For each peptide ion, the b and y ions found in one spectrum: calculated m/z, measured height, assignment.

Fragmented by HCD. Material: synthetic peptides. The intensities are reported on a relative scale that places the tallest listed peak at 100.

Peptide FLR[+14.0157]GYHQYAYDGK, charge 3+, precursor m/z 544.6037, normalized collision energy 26
147.113 / 7 [y1]
204.134 / 67 [y2]
319.161 / 3 [y3]
394.714 / 28 [b6^2+]
422.695 / 2 [y7^2+]
458.743 / 58 [b7^2+]
482.225 / 7 [y4]
540.275 / 26 [b8^2+]
553.262 / 19 [y5]
575.793 / 29 [b9^2+]
651.361 / 9 [b5]
657.325 / 11 [b10^2+]
714.838 / 100 [b11^2+]
716.325 / 33 [y6]
743.349 / 10 [b12^2+]
788.420 / 35 [b6]
844.384 / 13 [y7]
916.479 / 7 [b7]

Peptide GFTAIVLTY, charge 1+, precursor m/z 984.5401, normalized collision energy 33
182.081 / 3 [y1]
205.097 / 9 [b2]
283.129 / 17 [y2]
306.145 / 44 [b3]
377.182 / 100 [b4]
396.213 / 2 [y3]
490.266 / 72 [b5]
589.334 / 30 [b6]
702.419 / 3 [b7]
803.466 / 1 [b8]

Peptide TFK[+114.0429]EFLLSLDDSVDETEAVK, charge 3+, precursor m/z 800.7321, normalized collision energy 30
147.113 / 19 [y1]
159.113 / 3 [y3^2+]
246.181 / 8 [y2]
249.123 / 11 [b2]
317.218 / 13 [y3]
446.261 / 10 [y4]
491.261 / 16 [b3]
497.274 / 3 [b7^2+]
540.790 / 7 [b8^2+]
547.309 / 18 [y5]
620.304 / 10 [b4]
660.812 / 4 [y12^2+]
676.351 / 23 [y6]
760.870 / 4 [y14^2+]
767.372 / 16 [b5]
791.378 / 100 [y7]
880.456 / 46 [b6]
890.447 / 41 [y8]
977.479 / 41 [y9]
993.540 / 36 [b7]
1076.536 / 7 [y18^2+]
1080.572 / 23 [b8]
1092.505 / 44 [y10]
1207.532 / 69 [y11]
1320.617 / 15 [y12]
1407.649 / 18 [y13]

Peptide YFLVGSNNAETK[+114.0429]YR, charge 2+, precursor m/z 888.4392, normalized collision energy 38
175.119 / 18 [y1]
311.139 / 100 [b2]
338.182 / 11 [y2]
424.223 / 14 [b3]
580.313 / 7 [b5]
681.368 / 25 [y4]
810.410 / 18 [y5]
881.448 / 17 [y6]
995.490 / 16 [y7]
1109.533 / 14 [y8]
1196.558 / 19 [b11]
1253.587 / 89 [y10]
1352.655 / 31 [y11]
1465.739 / 12 [y12]

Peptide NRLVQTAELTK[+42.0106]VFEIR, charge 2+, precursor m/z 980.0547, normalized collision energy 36
175.119 / 76 [y1]
271.151 / 19 [b2]
288.203 / 100 [y2]
611.362 / 14 [b5]
912.490 / 15 [b8]
1047.620 / 55 [y8]
1126.621 / 17 [b10]
1176.662 / 25 [y9]
1247.699 / 26 [y10]
1296.727 / 18 [b11]
1348.747 / 62 [y11]
1476.806 / 54 [y12]
1671.906 / 21 [b14]

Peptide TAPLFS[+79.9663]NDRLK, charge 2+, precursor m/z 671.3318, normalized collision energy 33
147.113 / 28 [y1]
173.092 / 33 [b2]
270.145 / 23 [b3]
416.298 / 31 [y3]
585.289 / 100 [y9^2+]
645.368 / 19 [y5]
812.366 / 27 [y6]
959.435 / 15 [y7]
1169.571 / 17 [y9]

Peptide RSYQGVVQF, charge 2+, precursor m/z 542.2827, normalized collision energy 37
166.086 / 34 [y1]
244.140 / 2 [b2]
268.135 / 8 [b4^2+]
294.145 / 8 [y2]
296.646 / 9 [b5^2+]
346.180 / 1 [b6^2+]
393.213 / 1 [y3]
407.204 / 4 [b3]
535.262 / 12 [b4]
592.284 / 83 [b5]
691.352 / 100 [b6]
790.421 / 45 [b7]
918.479 / 15 [b8]

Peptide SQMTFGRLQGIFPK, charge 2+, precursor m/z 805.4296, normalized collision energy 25
244.166 / 100 [y2]
391.234 / 40 [y3]
1219.625 / 40 [b11]
1366.694 / 80 [b12]

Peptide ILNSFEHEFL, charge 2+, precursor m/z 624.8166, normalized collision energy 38
132.102 / 47 [y1]
227.175 / 100 [b2]
279.170 / 19 [y2]
341.218 / 12 [b3]
545.272 / 100 [y4]
674.314 / 16 [y5]
821.383 / 11 [y6]
841.420 / 6 [b7]
908.415 / 21 [y7]
970.463 / 6 [b8]
1022.458 / 33 [y8]
1117.531 / 6 [b9]
1135.542 / 20 [y9]

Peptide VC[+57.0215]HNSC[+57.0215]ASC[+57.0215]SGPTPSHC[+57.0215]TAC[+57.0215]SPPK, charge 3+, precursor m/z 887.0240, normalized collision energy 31
147.113 / 5 [y1]
171.113 / 8 [y3^2+]
244.166 / 32 [y2]
260.106 / 10 [b2]
341.218 / 100 [y3]
397.165 / 32 [b3]
428.250 / 16 [y4]
511.208 / 17 [b4]
529.231 / 16 [y9^2+]
572.747 / 7 [y10^2+]
588.281 / 6 [y5]
598.240 / 6 [b5]
621.274 / 56 [y11^2+]
659.318 / 9 [y6]
720.324 / 12 [y13^2+]
748.835 / 6 [y14^2+]
758.271 / 7 [b6]
760.366 / 11 [y7]
792.351 / 10 [y15^2+]
829.308 / 12 [b7]
915.882 / 8 [y17^2+]
920.396 / 19 [y8]
951.401 / 5 [y18^2+]
1031.416 / 13 [y19^2+]
1036.396 / 8 [b19^2+]
1057.455 / 13 [y9]
1074.932 / 22 [y20^2+]
1131.953 / 27 [y21^2+]
1144.487 / 10 [y10]
1159.927 / 7 [b21^2+]
1163.403 / 6 [b10]
1200.483 / 16 [y22^2+]
1220.424 / 14 [b11]
1241.540 / 40 [y11]
1342.588 / 5 [y12]
1418.525 / 5 [b13]

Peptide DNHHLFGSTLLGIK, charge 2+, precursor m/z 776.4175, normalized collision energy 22
147.113 / 13 [y1]
317.218 / 26 [y3]
367.136 / 49 [b3]
430.302 / 9 [y4]
504.195 / 53 [b4]
593.353 / 23 [y11^2+]
617.279 / 50 [b5]
646.823 / 33 [b12^2+]
661.883 / 77 [y12^2+]
703.365 / 24 [b13^2+]
718.904 / 100 [y13^2+]
731.466 / 16 [y7]
764.347 / 32 [b6]
788.488 / 28 [y8]
935.556 / 60 [y9]
1048.640 / 61 [y10]
1185.699 / 57 [y11]
1235.617 / 15 [b11]
1292.638 / 12 [b12]